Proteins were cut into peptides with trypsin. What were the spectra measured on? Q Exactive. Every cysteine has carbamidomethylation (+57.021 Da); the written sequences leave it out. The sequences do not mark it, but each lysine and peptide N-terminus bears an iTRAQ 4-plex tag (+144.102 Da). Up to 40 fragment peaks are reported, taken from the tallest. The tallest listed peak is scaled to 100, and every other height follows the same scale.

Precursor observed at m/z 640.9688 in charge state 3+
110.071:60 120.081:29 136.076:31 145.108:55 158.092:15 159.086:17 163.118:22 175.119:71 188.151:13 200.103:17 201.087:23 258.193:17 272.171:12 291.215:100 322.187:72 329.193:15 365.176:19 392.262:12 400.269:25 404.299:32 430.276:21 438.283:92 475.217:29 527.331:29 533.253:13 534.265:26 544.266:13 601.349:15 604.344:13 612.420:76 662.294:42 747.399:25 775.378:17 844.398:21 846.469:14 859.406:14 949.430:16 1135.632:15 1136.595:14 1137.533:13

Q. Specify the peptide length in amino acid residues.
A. The peptide is 15 residues long.

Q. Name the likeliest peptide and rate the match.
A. VCEELSAESTHPDFR (near certain)

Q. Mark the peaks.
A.
mz,ion
322.187,y2
175.119,y1
110.071,imm(H)
145.108,tag ion
662.294,b4
120.081,imm(F)
534.265,y4
844.398,b6-H2O
775.378,b5
158.092,y1-NH3
859.406,y7
533.253,b3

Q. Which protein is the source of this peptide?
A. Dynein axonemal heavy chain 7 (Dnah7b, L7N1Y0), residues 3547 to 3561; the same sequence is also encoded elsewhere (other genes: 1).